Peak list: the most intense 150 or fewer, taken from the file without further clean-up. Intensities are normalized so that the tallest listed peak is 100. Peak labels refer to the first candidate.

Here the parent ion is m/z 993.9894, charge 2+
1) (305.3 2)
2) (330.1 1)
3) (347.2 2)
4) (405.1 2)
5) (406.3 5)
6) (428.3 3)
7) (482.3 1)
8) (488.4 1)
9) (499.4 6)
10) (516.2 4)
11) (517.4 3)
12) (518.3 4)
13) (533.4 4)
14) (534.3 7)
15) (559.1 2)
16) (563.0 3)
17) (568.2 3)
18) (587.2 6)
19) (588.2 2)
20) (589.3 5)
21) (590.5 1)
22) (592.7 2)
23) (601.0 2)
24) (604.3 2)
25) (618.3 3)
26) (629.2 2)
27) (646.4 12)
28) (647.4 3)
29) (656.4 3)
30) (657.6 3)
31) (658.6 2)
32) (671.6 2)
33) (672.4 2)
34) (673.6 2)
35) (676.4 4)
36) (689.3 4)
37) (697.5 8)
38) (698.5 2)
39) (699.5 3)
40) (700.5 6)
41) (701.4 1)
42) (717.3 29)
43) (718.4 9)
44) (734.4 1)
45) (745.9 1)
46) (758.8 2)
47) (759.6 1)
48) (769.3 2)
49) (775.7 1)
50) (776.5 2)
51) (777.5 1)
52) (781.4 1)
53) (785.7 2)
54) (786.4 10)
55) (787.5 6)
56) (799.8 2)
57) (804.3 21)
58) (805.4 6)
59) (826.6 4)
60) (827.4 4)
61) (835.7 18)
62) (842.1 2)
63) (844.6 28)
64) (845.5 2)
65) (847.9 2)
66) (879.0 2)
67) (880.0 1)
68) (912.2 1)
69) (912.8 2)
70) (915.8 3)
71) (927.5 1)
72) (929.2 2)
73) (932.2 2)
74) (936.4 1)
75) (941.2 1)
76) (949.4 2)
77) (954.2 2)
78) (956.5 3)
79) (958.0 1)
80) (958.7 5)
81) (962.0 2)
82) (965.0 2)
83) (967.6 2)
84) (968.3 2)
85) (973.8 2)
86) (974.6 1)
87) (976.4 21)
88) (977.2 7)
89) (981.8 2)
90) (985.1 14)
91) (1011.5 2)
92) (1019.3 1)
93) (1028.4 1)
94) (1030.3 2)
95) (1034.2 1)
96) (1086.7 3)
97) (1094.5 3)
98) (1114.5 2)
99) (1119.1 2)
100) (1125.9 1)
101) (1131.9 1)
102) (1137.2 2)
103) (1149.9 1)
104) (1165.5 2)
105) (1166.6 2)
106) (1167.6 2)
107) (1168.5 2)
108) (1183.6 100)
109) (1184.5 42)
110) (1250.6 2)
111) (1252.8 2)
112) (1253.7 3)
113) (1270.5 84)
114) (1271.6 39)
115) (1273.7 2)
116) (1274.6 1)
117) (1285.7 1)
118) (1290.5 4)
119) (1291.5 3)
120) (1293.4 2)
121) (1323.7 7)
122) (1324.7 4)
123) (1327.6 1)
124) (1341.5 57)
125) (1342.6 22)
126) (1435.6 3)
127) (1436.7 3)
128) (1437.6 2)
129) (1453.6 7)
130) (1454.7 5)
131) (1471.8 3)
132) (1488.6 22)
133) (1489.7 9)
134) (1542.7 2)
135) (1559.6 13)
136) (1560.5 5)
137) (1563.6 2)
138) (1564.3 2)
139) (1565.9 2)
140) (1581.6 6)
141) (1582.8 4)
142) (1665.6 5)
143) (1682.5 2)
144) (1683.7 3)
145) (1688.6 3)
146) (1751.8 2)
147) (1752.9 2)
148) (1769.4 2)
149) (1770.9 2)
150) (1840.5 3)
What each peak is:
* 406.3 = y(4)
* 534.3 = y(5) +Q
* 697.5 = y(6) +Y
* 1183.6 = y(10)
* 1270.5 = y(11) +S
* 1341.5 = y(12) +A
* 1488.6 = y(13) +F
* 1559.6 = y(14) +A
* 428.3 = b(3) +WIQ
* 499.4 = b(4) +A
* 646.4 = b(5) +F
* 717.3 = b(6) +A
* 804.3 = b(7) +S
* 1290.5 = b(11)
* 1453.6 = b(12) +Y
* 1581.6 = b(13) +Q
* 516.2 = y(5)-H2O
* 827.4 = y(7)-NH3
* 1166.6 = y(10)-NH3
* 1323.7 = y(12)-H2O
* 699.5 = b(6)-H2O
* 786.4 = b(7)-H2O
* 1435.6 = b(12)-H2O
* 1563.6 = b(13)-H2O
* 1665.6 = b(14)-NH3
* 1752.9 = b(15)-NH3
* 618.3 = a(5)
* 689.3 = a(6)
* 844.6 = y(15)++ or y(7)
* 985.1 = parent-H2O++
* 647.4 = b(5) M+1
* 698.5 = y(6) M+1
* 718.4 = b(6) M+1
* 805.4 = b(7) M+1
* 1167.6 = y(10)-NH3 M+1
* 1184.5 = y(10) M+1
* 1271.6 = y(11) M+1
* 1291.5 = b(11) M+1
* 1324.7 = y(12)-H2O M+1
* 1342.6 = y(12) M+1
* 1454.7 = b(12) M+1
* 1489.7 = y(13) M+1
* 1560.5 = y(14) M+1
* 1582.8 = b(13) M+1
Putative peptide: WIQAFASPQNFYQTSAK
Confidence in the match: very high
Monoisotopic mass: 1985.9636 Da
Explained intensity: 70%
Backbone bonds with an ion: 8 of 16
Observed mass: 1985.964 Da
Residues the ladder does not order: W1-Q3, P8-F11, T14-K17

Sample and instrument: The study covers Bathymodiolus thermophilus and Bathymodiolus azoricus. Experimental condition: material: gill tissue. Protease used: trypsin. MS2 resolution: low (0.5 m/z tolerance).